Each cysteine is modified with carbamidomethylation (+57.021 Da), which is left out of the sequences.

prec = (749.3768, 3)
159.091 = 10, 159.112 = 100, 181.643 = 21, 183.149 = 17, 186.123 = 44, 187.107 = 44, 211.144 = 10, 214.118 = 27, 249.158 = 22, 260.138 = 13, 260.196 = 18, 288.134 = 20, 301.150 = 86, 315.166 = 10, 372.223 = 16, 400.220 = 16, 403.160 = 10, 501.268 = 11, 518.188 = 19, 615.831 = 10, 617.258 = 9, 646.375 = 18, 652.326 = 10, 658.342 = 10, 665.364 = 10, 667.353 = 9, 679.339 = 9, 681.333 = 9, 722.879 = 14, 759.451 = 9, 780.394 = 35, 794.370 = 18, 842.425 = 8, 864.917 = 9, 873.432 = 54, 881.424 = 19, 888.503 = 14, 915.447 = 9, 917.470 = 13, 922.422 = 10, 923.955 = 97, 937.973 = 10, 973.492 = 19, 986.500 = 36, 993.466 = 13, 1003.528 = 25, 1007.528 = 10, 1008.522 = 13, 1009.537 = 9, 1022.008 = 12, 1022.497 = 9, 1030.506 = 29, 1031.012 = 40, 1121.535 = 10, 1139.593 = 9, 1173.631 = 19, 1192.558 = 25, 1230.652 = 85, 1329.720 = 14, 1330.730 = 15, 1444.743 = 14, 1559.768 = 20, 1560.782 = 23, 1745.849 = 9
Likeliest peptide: SVNVTWDDVGGLDEIKEELK 99%
Chemical formula: C98H156N24O36; Calculated monoisotopic mass: 2245.1114 Da; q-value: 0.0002; Source protein: Cell division control protein 48 (CDC48, P25694); Taxon: Saccharomyces cerevisiae; Neutral mass: 2245.109 Da; Stretches of unproven order: S1-V2, G11-L12, L19-K20
Matched peaks:
260.20: y2
646.38: y5
759.45: y6
888.50: y7
1003.53: y8
1173.63: y10
1230.65: y11
615.83: y11 2+
1329.72: y12
665.36: y12 2+
1444.74: y13
722.88: y13 2+
1559.77: y14
780.39: y14 2+
1745.85: y15
873.43: y15 2+
923.96: y16 2+
973.49: y17 2+
1030.51: y18 2+
187.11: b2
301.15: b3
400.22: b4
501.27: b5
864.92: b16 2+
986.50: y8-NH3
915.45: y16-NH3 2+
1022.01: y18-NH3 2+
159.11: a2
372.22: a4
186.12: VN-CO internal
214.12: VN internal
260.14: TW-CO internal
288.13: TW internal
315.17: NVT internal
403.16: TWD internal
518.19: TWDD internal
159.09: W immonium
1031.01: y18 2+ isotope
1330.73: y12 isotope
1560.78: y14 isotope

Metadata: Material from Saccharomyces cerevisiae was analysed. Conditions of this sample: strain: BY4741; material: isolated vacuoles; genotype: vps35 deletion; time: stationary phase. The peptides result from digestion with trypsin. Peptides were fragmented with HCD and the spectra were recorded on Orbitrap Eclipse.